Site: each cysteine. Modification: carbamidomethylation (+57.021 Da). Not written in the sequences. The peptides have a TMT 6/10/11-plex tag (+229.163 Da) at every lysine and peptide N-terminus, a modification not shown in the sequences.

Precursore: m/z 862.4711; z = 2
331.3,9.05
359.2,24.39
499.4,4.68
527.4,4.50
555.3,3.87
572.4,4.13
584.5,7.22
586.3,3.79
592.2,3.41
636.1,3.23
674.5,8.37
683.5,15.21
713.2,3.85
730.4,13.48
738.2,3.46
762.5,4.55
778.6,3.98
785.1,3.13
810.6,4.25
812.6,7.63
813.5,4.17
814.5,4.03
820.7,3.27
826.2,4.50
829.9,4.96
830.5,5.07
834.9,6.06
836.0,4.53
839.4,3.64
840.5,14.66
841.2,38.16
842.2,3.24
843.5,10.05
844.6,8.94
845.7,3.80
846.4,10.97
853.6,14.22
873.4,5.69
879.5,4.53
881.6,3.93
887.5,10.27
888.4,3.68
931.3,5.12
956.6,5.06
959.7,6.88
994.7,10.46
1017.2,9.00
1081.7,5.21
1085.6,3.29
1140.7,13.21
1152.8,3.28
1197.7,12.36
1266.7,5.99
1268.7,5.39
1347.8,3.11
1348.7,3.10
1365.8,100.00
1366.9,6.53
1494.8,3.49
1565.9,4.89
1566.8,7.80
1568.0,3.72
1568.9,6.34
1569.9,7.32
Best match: EPAGPSLLGTGGPWR
Posterior probability: 99%
Alternative assignments: none in contention
Mods: only the fixed ones | Elemental formula: C75[13C]4H123N20[15N]O22 | Mass error: +1.2 ppm | Matched intensity: 51% | Bond coverage: 9 of 14 | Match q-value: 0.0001 | Source protein: Methylcytosine dioxygenase TET3 (TET3, O43151) | Residues: 161-175 | Protein's organism: Homo sapiens | Neutral mass: 1722.928 Da | Residues whose order the peaks leave open: P5-S6, G9-T10, P13-R15
Peaks accounted for: y5 at 572.4, y7 at 730.4, y8 at 843.5, y9 at 956.6, y11 at 1140.7, y12 at 1197.7, y13 at 1268.7, y14 at 1365.8, y14++ at 683.5, b1 at 359.2, b3 at 527.4, b4 at 584.5, b7 at 881.6, b8 at 994.7, b10 at 1152.8, b12 at 1266.7, y5-NH3 at 555.3, y14-H2O at 1347.8, y14-H2O++ at 674.5, a1 at 331.3, a3 at 499.4, y14 M+1 at 1366.9

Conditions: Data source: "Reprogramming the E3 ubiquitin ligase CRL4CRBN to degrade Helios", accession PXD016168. The sample was obtained from Homo sapiens. Conditions of this sample: run type: fraction series; strain: Jurkat; material: cells; health: T-cell acute lymphoblastic leukemia cell line; time: 4 hours; tmt channels: vehicle (DMSO) x3, ALV1 1 µM, ALV2 1 µM; fraction: 17. Digestion of the proteins employed trypsin. Data were collected with CID fragmentation on Orbitrap Fusion Lumos. MS2 resolution: low (0.5 m/z tolerance).